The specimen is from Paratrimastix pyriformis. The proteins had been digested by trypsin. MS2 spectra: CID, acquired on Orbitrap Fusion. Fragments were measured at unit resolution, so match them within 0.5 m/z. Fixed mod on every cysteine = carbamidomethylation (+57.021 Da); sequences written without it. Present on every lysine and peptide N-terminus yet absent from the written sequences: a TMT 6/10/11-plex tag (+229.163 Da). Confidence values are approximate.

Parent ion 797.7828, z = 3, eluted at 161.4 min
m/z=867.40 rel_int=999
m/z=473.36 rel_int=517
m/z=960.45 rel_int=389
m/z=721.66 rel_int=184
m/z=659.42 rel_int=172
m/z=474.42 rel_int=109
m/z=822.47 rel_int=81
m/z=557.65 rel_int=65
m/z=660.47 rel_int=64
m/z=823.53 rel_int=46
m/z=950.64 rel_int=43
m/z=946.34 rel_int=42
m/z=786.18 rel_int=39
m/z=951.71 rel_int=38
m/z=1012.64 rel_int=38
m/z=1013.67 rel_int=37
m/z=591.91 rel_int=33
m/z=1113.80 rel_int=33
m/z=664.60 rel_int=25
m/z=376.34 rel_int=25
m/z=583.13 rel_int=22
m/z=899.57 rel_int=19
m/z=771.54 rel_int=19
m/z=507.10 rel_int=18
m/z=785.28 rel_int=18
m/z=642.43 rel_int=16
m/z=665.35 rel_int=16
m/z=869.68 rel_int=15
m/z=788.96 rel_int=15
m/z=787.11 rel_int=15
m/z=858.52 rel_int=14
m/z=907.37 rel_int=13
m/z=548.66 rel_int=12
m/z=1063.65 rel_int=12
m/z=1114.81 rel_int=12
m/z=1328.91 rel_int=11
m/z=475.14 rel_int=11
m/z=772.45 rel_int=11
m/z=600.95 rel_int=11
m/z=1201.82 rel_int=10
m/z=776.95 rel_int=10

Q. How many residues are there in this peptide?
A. A total of 16 residues.

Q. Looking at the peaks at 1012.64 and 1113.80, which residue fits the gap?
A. A residue mass of 101.05, that of threonine (T), matches the observed gap of 101.16.

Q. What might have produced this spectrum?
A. VEALEQITSQLQYWPK 99%

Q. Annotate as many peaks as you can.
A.
m/z 376.34: y1
m/z 473.36: y2
m/z 659.42: y3
m/z 822.47: y4
m/z 950.64: y5
m/z 771.54: b5
m/z 899.57: b6
m/z 1012.64: b7
m/z 1113.80: b8
m/z 557.65: b8++
m/z 721.66: b11++
m/z 867.40: b13++
m/z 960.45: b14++
m/z 591.91: b9-H2O++
m/z 474.42: y2 isotope
m/z 660.47: y3 isotope
m/z 772.45: b5 isotope
m/z 823.53: y4 isotope
m/z 1114.81: b8 isotope